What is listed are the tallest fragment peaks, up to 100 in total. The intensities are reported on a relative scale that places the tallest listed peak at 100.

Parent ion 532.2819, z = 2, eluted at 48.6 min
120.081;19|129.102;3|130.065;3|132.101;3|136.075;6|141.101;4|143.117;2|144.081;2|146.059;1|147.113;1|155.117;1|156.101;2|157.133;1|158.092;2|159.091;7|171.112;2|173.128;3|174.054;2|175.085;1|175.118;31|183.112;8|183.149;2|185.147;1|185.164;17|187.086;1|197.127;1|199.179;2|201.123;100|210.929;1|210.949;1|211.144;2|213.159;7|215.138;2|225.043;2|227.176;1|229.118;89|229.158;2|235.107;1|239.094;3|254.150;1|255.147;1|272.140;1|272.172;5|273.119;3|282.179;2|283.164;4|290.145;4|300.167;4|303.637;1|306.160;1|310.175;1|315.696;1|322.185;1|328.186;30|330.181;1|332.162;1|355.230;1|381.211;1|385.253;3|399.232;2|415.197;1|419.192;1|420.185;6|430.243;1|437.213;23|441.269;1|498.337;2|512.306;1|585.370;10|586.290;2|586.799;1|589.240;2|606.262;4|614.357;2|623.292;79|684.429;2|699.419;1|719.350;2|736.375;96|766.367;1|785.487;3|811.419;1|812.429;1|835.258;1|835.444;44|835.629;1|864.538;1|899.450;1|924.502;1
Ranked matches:
- DLVLWFDR (0.99)
Molecular formula: C51H74N12O13
Monoisotopic mass: 1062.5498 Da
Backbone bonds with an ion: 6 of 7
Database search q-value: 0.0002
Observed mass: 1062.549 Da
Residues the ladder does not order: D1-L2
Interpreted peaks: 120.081 [Imm-F] | 158.092 [y1-NH3] | 159.091 [Imm-W] | 175.118 [y1] | 185.164 [int(LV-CO)] | 201.123 [a2] | 213.159 [int(LV)] | 229.118 [b2] | 272.172 [int(LW-CO)] | 273.119 [y2-NH3] | 290.145 [y2] | 300.167 [int(LW)] | 303.637 [y4-NH3++] | 310.175 [b3-H2O] | 328.186 [b3] | 420.185 [y3-NH3] | 437.213 [y3] | 441.269 [b4] | 606.262 [y4-NH3] | 623.292 [y4] | 719.350 [y5-NH3] | 736.375 [y5] | 835.444 [y6]

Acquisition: Species sampled: Arabidopsis thaliana. Sample details: strain: Col-0; genotype: wild type; material: thylakoid stroma lamellae fraction. enzyme=trypsin. Mass spectrometer Q Exactive, fragmentation HCD.